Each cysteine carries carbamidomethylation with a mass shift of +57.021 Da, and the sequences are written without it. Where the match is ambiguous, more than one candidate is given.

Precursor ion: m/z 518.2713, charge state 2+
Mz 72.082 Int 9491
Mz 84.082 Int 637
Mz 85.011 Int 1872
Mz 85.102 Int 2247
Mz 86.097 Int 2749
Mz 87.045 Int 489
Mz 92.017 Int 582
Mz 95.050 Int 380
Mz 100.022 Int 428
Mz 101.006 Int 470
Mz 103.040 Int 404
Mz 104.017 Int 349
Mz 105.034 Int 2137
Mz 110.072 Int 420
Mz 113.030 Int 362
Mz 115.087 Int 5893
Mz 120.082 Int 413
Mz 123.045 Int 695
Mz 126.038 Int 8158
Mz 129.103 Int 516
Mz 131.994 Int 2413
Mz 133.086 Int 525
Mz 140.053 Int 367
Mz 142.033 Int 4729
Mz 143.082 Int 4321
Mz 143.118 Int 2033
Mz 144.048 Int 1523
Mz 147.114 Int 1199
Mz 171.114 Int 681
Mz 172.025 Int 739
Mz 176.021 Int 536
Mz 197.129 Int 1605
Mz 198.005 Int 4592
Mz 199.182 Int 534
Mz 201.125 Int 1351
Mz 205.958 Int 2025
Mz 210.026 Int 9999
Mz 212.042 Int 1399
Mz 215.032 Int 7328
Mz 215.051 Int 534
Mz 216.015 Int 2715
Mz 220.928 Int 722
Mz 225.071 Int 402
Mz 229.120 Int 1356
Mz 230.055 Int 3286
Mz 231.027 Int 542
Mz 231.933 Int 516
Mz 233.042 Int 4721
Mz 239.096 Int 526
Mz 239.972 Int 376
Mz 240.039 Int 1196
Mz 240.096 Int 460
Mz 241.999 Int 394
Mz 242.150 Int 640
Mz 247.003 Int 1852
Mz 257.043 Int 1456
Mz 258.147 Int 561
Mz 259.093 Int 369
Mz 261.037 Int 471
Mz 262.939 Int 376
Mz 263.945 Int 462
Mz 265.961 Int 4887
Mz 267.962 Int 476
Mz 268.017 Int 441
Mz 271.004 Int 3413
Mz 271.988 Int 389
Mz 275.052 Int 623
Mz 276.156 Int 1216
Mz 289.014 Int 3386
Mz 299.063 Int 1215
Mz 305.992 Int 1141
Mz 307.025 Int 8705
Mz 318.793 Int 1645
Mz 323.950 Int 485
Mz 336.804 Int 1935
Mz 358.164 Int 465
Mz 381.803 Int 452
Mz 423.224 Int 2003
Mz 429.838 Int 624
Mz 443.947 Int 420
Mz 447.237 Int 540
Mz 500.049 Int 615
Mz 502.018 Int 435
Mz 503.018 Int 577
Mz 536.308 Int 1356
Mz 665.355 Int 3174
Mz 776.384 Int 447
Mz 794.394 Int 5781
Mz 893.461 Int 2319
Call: AAVEELFEK [99%]
Molecular formula: C47H74N10O16 | Calculated mass: 1034.5284 Da | Precursor mass error: -0.4 ppm | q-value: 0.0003 | Stretches of unproven order: none
Explained peaks:
ion	m/z
y1	147.114
y2	276.156
y3	423.224
y4	536.308
y5	665.355
y6	794.394
y7	893.461
y7^2	447.237
b2	143.082
b3	242.150
y1-18	129.103
y2-18	258.147
y6-18	776.384
a2	115.087
internal VEE	358.164
imm V	72.082
imm K-17	84.082
imm L/I	86.097
imm F	120.082

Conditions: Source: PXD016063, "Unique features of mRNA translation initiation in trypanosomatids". Organisms in this study: Leishmania tarentolae and Trypanosoma cruzi strain CL Brener. The proteins were cleaved with trypsin. Spectra from Q Exactive.